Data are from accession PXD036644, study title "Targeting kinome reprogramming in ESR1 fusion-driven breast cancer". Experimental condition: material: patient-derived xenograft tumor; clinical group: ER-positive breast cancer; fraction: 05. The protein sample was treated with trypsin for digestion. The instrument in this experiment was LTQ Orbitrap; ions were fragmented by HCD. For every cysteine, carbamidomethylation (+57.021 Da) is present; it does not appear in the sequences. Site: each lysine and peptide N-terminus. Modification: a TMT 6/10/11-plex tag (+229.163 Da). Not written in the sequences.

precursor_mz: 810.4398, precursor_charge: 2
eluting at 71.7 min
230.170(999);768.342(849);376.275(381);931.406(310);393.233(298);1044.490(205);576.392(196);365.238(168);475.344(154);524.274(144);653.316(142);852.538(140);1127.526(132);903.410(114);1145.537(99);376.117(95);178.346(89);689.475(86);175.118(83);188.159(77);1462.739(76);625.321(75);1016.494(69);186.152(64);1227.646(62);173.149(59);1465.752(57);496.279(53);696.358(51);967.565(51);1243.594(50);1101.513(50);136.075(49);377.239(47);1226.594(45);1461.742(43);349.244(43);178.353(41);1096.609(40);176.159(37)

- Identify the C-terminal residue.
  K = lysine.

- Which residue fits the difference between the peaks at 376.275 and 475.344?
  Peak-to-peak difference 99.069; matches valine (V), residue mass 99.068.

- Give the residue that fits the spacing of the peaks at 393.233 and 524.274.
  Taking the difference yields 131.041, in agreement with methionine (M), residue mass 131.040.

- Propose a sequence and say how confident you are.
  YMEDYLTVK, 0.99

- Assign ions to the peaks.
  tag ion 230.170 | b4 768.342 | y1 376.275 | b5 931.406 | b1 393.233 | b6 1044.490 | y3 576.392 | a1 365.238 | y2 475.344 | b2 524.274 | b3 653.316 | y5 852.538 | b7-H2O 1127.526 | a5 903.410 | b7 1145.537 | MED internal 376.117 | y4 689.475 | a3 625.321 | a6 1016.494 | y8 1227.646 | a2 496.279 | y6 967.565 | Imm-Y 136.075 | b8-H2O 1226.594 | y7 1096.609

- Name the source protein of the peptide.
  Protein arginine N-methyltransferase 1 (PRMT1, Q99873, Homo sapiens), residues 318 to 326; it is shared, with other genes numbering 1.

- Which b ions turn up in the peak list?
  b1, b2, b3, b4, b5, b6 and b7.

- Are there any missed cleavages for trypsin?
  The peptide contains none.

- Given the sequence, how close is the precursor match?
  m/z calculated: 810.4414. Resulting error: -2.0 ppm.